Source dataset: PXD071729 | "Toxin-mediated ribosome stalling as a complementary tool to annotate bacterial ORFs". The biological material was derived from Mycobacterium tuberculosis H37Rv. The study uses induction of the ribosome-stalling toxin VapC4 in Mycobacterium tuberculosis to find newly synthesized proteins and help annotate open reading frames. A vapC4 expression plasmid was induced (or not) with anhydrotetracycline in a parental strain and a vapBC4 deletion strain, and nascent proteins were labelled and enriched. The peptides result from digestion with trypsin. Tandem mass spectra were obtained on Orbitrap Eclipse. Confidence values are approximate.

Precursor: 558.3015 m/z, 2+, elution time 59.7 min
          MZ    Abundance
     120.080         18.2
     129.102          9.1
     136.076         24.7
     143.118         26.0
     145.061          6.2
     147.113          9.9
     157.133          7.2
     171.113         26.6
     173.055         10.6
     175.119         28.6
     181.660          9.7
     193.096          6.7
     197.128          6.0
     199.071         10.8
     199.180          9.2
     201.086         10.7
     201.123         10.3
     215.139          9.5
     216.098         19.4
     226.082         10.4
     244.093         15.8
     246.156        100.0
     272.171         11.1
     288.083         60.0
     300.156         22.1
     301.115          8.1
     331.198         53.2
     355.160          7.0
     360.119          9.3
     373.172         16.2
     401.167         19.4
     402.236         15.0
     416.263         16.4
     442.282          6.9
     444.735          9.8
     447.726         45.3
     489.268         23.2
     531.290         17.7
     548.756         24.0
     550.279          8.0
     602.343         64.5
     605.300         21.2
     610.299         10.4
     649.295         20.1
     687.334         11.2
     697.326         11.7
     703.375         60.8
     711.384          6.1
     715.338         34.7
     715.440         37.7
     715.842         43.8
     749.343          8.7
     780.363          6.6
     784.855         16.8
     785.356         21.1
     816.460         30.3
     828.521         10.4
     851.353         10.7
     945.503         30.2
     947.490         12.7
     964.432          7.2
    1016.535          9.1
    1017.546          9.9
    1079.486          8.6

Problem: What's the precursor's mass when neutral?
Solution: 1114.588 Da, from (m/z − 1.00728) × 2.

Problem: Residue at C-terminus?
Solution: K (lysine).

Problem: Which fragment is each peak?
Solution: y1 = 147.113; y3 = 331.198; y4 = 402.236; y5 = 489.268; y6 = 602.343; y7 = 715.440; y8 = 828.521; b2 = 173.055; b3 = 288.083; b4 = 401.167; y1-H2O = 129.102; a2 = 145.061; a4 = 373.172

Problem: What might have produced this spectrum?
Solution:
1. DGDIIISAPSK: 99%

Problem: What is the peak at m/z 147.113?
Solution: m/z 147.113 is y1: the last residue (K), charge 1+.